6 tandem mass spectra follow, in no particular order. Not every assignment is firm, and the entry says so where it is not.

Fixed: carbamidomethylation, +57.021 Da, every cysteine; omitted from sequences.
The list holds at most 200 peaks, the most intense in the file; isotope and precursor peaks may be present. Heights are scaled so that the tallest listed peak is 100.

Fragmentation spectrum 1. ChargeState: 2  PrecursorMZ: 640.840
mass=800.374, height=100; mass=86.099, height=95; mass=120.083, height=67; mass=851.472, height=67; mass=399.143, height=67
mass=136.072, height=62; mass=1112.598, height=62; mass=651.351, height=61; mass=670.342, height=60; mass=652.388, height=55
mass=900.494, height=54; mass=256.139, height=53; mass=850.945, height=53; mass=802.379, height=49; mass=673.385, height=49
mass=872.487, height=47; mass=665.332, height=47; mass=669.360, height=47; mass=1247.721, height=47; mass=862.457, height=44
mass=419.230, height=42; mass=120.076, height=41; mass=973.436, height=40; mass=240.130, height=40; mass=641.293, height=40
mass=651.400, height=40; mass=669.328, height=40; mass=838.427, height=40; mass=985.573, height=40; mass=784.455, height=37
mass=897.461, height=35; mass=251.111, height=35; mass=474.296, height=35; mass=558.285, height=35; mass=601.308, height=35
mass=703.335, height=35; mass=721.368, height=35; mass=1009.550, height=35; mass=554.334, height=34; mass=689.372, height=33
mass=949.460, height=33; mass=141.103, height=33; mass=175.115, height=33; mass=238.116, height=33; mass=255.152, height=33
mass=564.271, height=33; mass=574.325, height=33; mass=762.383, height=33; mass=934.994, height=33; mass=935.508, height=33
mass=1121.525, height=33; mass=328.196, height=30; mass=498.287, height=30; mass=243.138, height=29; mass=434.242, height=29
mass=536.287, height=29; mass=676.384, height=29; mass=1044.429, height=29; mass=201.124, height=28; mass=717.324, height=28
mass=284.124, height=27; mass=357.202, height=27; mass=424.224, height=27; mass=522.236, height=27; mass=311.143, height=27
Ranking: no peptide assigned

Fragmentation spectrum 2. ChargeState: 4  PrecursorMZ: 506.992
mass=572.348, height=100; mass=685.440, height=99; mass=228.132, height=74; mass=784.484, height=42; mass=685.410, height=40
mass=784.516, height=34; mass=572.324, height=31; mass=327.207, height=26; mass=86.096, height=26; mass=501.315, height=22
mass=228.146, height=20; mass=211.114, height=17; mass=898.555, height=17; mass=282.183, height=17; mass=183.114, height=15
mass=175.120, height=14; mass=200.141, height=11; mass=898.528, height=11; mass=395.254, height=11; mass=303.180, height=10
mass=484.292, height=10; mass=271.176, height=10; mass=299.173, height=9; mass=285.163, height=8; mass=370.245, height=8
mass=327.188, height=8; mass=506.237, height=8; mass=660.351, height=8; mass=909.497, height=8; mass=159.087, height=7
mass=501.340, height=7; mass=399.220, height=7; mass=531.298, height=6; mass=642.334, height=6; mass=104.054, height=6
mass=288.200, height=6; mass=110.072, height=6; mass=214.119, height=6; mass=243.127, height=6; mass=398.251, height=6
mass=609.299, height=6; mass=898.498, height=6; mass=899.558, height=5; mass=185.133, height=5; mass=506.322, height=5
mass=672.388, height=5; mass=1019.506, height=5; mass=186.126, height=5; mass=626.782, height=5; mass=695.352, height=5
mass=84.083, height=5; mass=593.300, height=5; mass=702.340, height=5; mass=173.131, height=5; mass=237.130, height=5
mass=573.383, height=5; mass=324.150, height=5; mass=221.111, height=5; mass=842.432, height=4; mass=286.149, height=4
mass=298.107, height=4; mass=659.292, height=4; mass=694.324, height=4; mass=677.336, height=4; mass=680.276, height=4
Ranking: no reliable match

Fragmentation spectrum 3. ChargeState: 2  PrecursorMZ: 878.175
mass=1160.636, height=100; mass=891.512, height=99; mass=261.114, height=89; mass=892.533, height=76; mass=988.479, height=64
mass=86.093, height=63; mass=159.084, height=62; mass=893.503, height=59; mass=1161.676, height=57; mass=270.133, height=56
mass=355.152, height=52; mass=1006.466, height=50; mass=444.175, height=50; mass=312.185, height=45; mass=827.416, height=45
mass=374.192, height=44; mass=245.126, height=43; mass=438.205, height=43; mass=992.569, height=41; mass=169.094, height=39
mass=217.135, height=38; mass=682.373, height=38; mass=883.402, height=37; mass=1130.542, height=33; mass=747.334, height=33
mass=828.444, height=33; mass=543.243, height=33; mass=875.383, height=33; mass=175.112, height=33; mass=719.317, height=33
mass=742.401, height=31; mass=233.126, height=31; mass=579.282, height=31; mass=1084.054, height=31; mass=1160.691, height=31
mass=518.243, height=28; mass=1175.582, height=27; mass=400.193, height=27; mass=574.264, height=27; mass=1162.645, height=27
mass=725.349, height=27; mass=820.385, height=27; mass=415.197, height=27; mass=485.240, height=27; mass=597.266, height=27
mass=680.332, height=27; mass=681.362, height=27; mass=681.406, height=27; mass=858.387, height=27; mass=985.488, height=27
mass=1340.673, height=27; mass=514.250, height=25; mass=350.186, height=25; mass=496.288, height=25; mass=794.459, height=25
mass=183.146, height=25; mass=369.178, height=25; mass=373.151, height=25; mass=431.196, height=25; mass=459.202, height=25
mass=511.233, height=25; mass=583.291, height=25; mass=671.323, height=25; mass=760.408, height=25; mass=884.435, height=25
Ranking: no confident match

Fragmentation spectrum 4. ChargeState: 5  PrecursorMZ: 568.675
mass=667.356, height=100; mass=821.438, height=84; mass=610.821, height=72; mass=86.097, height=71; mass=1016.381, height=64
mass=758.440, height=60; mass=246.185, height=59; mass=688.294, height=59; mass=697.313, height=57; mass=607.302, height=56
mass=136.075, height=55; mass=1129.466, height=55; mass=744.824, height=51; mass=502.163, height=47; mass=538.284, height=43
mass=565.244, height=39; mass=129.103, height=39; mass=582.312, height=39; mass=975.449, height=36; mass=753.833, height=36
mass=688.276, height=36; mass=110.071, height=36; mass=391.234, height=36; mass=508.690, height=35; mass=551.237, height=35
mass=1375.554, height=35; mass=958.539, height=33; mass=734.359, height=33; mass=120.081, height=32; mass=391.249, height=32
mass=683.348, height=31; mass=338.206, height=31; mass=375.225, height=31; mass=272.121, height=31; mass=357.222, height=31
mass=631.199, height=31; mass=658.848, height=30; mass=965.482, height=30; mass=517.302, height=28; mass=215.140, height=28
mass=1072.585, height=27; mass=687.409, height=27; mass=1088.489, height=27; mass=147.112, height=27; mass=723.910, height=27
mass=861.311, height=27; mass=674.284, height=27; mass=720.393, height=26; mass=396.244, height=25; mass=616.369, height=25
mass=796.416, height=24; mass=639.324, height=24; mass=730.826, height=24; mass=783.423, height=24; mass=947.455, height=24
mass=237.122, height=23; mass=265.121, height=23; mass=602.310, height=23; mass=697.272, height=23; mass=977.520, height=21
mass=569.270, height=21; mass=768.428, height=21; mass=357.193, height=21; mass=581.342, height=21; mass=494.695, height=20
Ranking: no peptide assigned

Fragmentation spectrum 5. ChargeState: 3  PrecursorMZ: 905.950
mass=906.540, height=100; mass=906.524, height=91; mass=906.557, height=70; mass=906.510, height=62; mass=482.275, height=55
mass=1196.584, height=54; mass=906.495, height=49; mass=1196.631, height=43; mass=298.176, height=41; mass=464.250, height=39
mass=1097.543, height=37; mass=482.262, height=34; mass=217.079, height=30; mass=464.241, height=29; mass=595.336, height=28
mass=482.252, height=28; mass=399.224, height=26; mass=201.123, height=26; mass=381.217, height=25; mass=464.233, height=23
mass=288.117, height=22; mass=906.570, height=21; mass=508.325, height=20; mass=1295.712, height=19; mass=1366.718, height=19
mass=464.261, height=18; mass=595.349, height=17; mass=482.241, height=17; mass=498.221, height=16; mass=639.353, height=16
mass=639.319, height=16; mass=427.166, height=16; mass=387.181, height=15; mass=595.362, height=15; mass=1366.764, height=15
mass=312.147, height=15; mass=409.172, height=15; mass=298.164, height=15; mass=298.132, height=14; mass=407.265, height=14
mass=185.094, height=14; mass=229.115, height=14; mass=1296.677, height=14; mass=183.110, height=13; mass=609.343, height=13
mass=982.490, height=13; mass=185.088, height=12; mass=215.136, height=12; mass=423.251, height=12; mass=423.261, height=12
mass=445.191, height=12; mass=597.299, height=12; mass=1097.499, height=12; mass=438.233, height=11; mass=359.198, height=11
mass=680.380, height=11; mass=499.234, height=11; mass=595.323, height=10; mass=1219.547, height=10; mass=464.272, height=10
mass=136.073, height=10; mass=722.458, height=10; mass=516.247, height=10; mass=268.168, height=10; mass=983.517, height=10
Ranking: unassigned

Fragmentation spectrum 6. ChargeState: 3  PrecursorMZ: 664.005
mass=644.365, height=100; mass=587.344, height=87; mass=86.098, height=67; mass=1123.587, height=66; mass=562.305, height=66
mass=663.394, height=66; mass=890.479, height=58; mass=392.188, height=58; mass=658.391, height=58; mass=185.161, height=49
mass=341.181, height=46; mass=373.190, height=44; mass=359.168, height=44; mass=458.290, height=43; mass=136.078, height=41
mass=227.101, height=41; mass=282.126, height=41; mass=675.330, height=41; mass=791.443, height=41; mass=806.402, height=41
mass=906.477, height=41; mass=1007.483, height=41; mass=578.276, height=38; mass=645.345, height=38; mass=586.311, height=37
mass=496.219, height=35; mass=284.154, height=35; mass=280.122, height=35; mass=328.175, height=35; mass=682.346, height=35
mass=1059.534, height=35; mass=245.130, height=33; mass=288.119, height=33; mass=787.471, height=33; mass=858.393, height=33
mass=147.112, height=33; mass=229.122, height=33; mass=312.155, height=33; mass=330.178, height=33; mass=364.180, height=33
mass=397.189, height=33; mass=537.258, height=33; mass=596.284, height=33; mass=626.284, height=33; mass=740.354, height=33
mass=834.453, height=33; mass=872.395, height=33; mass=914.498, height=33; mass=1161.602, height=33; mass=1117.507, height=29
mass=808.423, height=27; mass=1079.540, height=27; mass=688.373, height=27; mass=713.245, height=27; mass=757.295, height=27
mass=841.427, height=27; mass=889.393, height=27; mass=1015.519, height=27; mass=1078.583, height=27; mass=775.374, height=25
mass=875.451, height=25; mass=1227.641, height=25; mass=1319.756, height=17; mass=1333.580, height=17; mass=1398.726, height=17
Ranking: unidentified

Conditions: Species of origin: Homo sapiens. Deep one-shot shotgun proteome profiling of an adult human dermal fibroblast cell line using a two-meter monolithic silica C18 capillary column without prefractionation. Triplicate measurements were merged to build a customised protein database for a project on iPS cells. The protein sample was treated with trypsin for digestion. The measurements were made on TripleTOF 5600.